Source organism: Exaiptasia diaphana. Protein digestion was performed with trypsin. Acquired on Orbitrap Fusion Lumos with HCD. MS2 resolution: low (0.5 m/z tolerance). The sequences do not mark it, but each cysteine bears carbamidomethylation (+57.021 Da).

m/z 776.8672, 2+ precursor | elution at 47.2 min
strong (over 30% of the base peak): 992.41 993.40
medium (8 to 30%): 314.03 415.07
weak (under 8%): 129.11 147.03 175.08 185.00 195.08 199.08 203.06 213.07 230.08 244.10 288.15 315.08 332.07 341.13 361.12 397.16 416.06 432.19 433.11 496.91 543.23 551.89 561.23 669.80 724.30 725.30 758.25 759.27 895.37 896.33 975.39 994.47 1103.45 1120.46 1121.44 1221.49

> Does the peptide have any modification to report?
Modifications to report: none.

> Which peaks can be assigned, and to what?
y3 = 361.12; y6 = 724.30; y8 = 895.37; y9 = 992.41; y10 = 1120.46; y11 = 1221.49; b2 = 203.06; b3 = 332.07; b4 = 433.11; y10-NH3 = 1103.45; b2-H2O = 185.00; b3-H2O = 314.03; b4-H2O = 415.07; y6 M+1 = 725.30; y8 M+1 = 896.33; y9 M+1 = 993.40; y10 M+1 = 1121.44

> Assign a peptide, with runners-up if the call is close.
* DSETQPGNYSLSVR (0.99)

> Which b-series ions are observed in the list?
b2, b3 and b4.

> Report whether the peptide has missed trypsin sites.
No.

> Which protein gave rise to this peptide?
Tyrosine-protein kinase (A0A913YB25), residues 674 to 687.

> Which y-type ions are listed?
y3, y6, y8, y9, y10 and y11.